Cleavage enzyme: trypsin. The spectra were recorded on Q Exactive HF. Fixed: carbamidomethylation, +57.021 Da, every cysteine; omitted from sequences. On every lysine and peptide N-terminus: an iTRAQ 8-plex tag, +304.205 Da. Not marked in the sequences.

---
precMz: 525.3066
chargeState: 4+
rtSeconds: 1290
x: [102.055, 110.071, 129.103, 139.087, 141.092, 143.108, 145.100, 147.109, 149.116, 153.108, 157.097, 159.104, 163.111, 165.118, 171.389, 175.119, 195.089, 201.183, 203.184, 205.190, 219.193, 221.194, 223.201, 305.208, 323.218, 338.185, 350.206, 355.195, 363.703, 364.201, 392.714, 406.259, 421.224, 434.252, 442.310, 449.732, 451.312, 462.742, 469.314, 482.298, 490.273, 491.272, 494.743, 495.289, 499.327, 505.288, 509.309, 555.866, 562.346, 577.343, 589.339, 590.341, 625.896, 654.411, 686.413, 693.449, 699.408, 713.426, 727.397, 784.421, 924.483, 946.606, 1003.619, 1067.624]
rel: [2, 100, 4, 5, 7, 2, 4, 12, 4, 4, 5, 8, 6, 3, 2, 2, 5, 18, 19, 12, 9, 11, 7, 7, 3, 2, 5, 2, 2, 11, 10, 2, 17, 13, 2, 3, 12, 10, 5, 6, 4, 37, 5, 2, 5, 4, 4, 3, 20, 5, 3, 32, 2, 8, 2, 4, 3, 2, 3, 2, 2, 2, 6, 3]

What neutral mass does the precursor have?
It comes to 2097.197 Da, via (m/z − 1.00728) × 4.

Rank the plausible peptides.
EGVHGGM[+15.9949]INKK
Certainty: 99%

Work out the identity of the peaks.
102.055: imm E, 110.071: imm H, 129.103: internal GV-CO, 157.097: internal GV, 305.208: cleaved tag, 355.195: b4-H2O++, 364.201: b4++, 392.714: b5++, 406.259: a1, 421.224: b6++, 434.252: b1, 442.310: y2++, 451.312: y1, 491.272: b2, 494.743: b7++, 499.327: y3++, 509.309: precursor-CH4SO++++, 555.866: y4++, 562.346: a3, 590.341: b3, 654.411: y7-CH4SO++, 686.413: y7++, 699.408: a4, 727.397: b4, 784.421: b5, 924.483: b7-CH4SO